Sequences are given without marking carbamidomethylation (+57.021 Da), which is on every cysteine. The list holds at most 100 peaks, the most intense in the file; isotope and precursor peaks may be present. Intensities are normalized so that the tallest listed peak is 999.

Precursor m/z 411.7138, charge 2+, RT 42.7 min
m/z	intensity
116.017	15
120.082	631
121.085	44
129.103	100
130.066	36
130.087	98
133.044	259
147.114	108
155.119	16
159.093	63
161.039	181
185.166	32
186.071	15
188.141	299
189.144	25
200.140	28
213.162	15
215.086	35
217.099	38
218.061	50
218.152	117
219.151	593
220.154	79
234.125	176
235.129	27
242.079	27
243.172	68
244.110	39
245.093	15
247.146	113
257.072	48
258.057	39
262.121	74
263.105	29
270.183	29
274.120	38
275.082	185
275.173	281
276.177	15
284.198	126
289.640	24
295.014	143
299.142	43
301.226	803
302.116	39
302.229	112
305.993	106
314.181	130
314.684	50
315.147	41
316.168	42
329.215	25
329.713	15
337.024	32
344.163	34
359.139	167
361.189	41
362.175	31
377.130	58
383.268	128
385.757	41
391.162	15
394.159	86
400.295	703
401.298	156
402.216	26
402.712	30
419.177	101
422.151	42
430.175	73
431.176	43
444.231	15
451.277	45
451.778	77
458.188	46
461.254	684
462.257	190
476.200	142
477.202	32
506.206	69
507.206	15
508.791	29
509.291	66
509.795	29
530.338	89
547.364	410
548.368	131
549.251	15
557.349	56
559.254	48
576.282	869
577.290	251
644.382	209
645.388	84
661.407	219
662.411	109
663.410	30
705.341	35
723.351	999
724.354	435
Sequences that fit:
1. VFDWGAK (prob. 99%)
Modifications: none; Calculated monoisotopic mass: 821.4072 Da; Error: +7.1 ppm; Order taken from the database: none
What each peak is:
| m/z | ion |
|---|---|
| 147.11 | y1 |
| 218.15 | y2 |
| 275.17 | y3 |
| 461.25 | y4 |
| 576.28 | y5 |
| 723.35 | y6 |
| 247.15 | b2 |
| 362.18 | b3 |
| 129.10 | y1-H2O |
| 130.09 | y1-NH3 |
| 200.14 | y2-H2O |
| 444.23 | y4-NH3 |
| 559.25 | y5-NH3 |
| 705.34 | y6-H2O |
| 344.16 | b3-H2O |
| 219.15 | a2 |
| 402.71 | p-H2O++ |
| 244.11 | int WG |
| 263.11 | int FD |
| 274.12 | int DW-CO |
| 302.12 | int DW |
| 315.15 | int WGA |
| 359.14 | int DWG |
| 430.18 | int DWGA |
| 506.21 | int FDWG |
| 120.08 | immonium F |
| 159.09 | immonium W |
| 121.09 | immonium F M+1 |
| 220.15 | a2 M+1 |
| 276.18 | y3 M+1 |
| 431.18 | int DWGA M+1 |
| 462.26 | y4 M+1 |
| 507.21 | int FDWG M+1 |
| 577.29 | y5 M+1 |
| 724.35 | y6 M+1 |

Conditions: The biological source of the sample is Homo sapiens. Method used for fragmentation: HCD.